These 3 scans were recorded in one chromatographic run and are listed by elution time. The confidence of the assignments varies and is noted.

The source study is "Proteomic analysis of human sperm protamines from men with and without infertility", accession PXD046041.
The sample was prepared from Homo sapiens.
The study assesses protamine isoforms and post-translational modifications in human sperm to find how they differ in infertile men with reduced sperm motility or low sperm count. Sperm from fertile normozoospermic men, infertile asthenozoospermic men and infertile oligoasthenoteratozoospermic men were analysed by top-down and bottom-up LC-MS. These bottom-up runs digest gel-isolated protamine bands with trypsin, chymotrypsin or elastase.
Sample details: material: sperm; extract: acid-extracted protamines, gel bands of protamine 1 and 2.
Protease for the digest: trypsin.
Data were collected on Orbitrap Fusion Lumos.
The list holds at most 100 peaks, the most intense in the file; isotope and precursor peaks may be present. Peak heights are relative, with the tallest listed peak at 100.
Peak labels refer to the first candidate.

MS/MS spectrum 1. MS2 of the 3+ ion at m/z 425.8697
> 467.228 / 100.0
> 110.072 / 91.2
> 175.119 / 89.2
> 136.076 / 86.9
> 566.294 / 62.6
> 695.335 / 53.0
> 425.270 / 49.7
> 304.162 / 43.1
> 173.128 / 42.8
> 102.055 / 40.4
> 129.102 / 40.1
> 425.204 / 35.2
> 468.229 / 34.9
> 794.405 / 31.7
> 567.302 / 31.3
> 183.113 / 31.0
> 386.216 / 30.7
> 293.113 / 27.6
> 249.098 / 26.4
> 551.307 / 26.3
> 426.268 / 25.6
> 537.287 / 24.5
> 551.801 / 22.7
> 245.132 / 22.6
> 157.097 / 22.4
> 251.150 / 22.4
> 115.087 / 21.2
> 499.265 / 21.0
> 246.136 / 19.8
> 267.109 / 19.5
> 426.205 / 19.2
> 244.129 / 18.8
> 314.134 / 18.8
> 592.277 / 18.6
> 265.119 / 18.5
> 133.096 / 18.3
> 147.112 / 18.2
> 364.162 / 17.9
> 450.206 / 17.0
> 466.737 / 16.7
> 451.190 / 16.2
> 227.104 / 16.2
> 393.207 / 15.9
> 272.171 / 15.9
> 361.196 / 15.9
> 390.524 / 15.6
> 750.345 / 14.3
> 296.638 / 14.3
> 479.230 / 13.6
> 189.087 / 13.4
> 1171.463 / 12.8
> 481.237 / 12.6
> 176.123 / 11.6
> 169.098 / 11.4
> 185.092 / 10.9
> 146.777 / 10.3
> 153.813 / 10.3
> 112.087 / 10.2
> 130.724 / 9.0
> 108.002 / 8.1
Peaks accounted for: nothing assigned
Sequences that fit: no confident match

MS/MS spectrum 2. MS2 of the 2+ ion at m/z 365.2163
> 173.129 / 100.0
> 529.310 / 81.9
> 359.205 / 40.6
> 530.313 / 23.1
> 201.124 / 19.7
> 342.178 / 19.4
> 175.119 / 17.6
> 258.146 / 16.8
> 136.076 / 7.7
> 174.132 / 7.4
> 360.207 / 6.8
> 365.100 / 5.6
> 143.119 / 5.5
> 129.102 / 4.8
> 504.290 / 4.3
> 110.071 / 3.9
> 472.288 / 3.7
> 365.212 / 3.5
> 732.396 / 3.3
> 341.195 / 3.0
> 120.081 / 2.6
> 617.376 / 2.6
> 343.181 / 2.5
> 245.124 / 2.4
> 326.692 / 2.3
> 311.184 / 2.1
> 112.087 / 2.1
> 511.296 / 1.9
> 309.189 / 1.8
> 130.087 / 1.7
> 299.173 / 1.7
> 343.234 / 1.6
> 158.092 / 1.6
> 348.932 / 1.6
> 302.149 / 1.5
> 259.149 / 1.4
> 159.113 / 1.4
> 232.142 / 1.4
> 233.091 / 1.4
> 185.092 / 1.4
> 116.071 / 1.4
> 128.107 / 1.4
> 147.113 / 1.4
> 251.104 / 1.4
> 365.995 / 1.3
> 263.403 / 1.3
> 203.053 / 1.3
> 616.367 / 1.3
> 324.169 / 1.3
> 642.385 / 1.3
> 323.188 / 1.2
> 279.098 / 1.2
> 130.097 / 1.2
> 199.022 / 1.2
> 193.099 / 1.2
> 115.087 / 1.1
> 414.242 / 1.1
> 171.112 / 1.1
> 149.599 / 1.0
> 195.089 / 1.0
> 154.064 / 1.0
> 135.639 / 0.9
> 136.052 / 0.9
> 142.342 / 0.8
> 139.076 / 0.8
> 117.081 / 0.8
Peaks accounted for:
- y1, 175.12
- y3, 359.21
- y4, 472.29
- y5, 529.31
- b2, 201.12
- b3, 258.15
- y1-17, 158.09
- y2-17, 245.12
- y3-18, 341.20
- y3-17, 342.18
- y5-18, 511.30
- a2, 173.13
- internal LG-28, 143.12
- internal LG, 171.11
- internal PS, 185.09
- immonium R-17, 112.09
- a2 13C, 174.13
- b3 13C, 259.15
- y3-17 13C, 343.18
- y3 13C, 360.21
- y5 13C, 530.31
Sequences that fit:
  SLGIPSR, 0.50
  SLGLPSR, 0.25

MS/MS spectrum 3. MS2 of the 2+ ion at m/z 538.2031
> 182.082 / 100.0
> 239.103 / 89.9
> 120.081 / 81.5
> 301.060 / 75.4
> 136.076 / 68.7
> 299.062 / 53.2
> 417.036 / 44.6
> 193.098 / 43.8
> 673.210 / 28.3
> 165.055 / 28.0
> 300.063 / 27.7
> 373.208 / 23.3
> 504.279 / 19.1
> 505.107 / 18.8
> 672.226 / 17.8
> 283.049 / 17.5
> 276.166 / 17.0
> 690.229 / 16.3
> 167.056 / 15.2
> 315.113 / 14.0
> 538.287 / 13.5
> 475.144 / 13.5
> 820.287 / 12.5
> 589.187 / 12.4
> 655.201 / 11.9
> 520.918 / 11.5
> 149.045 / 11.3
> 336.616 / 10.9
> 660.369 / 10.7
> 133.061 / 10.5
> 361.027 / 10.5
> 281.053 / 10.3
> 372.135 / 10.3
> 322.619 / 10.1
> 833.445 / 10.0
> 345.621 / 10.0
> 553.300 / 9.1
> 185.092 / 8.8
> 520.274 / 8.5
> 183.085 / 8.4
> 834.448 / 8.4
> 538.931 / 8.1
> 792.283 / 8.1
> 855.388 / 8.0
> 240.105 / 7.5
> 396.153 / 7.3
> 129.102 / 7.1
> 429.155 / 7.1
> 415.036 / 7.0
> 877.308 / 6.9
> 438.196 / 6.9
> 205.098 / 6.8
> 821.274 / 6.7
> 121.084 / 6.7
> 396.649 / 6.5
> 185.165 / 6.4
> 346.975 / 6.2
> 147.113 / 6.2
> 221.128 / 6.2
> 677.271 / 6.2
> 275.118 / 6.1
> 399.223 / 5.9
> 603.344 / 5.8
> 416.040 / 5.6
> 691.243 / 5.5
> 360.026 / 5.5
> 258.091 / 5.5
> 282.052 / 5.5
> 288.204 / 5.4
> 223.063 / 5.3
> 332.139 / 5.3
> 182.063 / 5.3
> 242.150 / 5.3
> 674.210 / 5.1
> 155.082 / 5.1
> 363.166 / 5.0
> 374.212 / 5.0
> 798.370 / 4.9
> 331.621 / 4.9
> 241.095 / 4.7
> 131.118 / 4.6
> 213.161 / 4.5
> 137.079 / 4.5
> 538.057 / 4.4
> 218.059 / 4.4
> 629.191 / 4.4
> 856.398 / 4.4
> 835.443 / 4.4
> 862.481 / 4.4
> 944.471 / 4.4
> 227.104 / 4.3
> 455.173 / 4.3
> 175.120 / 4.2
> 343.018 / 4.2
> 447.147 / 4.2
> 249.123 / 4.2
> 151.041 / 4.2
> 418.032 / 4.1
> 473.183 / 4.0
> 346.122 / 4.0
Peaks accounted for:
- y1, 182.08
- y2, 239.10
- b2, 218.06
- b3, 315.11
- b4, 475.14
- b5, 589.19
- b6, 690.23
- b6-18, 672.23
- b6-17, 673.21
- a4, 447.15
- internal NTF, 363.17
- internal PC[Carbamidomethyl]N, 372.14
- internal GPC[Carbamidomethyl]N, 429.16
- internal PC[Carbamidomethyl]NT, 473.18
- internal PC[Carbamidomethyl]NTFG, 677.27
- immonium F, 120.08
- immonium Y, 136.08
- immonium F 13C, 121.08
- immonium Y 13C, 137.08
- y1 13C, 183.09
- y2 13C, 240.11
- b6-17 13C, 674.21
Sequences that fit:
  C[Carbamidomethyl]GPC[Carbamidomethyl]NTFGY, 0.95
Theoretical neutral mass: 1074.3899 Da
Error: +1.6 ppm
Bonds covered: 7 of 8
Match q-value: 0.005